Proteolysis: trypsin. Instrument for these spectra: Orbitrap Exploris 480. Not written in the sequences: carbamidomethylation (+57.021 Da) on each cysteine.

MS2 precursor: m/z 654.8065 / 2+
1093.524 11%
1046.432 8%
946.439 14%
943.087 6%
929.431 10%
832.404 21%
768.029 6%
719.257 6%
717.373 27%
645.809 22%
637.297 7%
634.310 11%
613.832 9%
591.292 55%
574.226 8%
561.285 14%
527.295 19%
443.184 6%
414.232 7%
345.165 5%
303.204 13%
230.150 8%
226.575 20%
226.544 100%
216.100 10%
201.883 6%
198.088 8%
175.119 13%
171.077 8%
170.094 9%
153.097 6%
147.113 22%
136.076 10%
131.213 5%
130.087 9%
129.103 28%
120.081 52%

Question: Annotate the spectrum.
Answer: 120.081 -> F immonium, 129.103 -> y1-H2O, 130.087 -> y1-NH3, 147.113 -> y1, 198.088 -> b2-H2O, 216.100 -> b2, 303.204 -> y3, 414.232 -> y4-H2O, 561.285 -> y5, 574.226 -> b5-H2O, 645.809 -> precursor-H2O++, 717.373 -> y7, 832.404 -> y8, 929.431 -> y9-NH3, 946.439 -> y9, 1093.524 -> y10

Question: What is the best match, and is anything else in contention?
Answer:
#1 QSFNDGVEEGVK - almost certain

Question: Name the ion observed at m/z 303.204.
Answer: Assignment for m/z 303.204: y3, i.e. the last 3 residues (GVK), charge 1+.

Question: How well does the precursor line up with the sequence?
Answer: The expected m/z is 654.8070, making the error -0.7 ppm.

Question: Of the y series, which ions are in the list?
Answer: y1, y3, y5, y7, y8, y9 and y10.